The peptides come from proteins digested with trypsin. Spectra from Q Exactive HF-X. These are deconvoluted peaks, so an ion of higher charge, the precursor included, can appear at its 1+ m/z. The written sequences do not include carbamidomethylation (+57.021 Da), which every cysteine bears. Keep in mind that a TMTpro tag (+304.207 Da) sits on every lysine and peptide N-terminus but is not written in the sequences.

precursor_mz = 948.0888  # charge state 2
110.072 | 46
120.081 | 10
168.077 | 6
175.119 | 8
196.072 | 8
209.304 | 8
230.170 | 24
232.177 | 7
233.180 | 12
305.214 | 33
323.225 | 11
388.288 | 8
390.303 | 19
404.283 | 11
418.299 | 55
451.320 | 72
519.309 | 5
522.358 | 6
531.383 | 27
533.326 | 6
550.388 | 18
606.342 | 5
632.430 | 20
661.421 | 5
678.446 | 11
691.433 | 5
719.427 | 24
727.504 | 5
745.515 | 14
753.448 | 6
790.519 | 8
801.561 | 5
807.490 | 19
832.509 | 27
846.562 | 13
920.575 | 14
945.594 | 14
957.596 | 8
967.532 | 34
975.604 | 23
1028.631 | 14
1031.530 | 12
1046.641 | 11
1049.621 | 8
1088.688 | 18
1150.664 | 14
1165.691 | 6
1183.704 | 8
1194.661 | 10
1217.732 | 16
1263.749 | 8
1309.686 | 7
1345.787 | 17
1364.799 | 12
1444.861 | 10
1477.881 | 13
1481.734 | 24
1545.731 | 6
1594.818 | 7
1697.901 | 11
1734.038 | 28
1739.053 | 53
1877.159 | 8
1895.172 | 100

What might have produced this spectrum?
ILTLTEIEQVK
Confidence: firm, 99%

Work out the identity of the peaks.
451.320	y1
550.388	y2
678.446	y3
807.490	y4
920.575	y5
1049.621	y6
1150.664	y7
1263.749	y8
1364.799	y9
1477.881	y10
418.299	b1
531.383	b2
632.430	b3
745.515	b4
846.562	b5
975.604	b6
1088.688	b7
1217.732	b8
1345.787	b9
1444.861	b10
661.421	y3-NH3
727.504	b4-H2O
957.596	b6-H2O
390.303	a1
1895.172	precursor
305.214	cleaved tag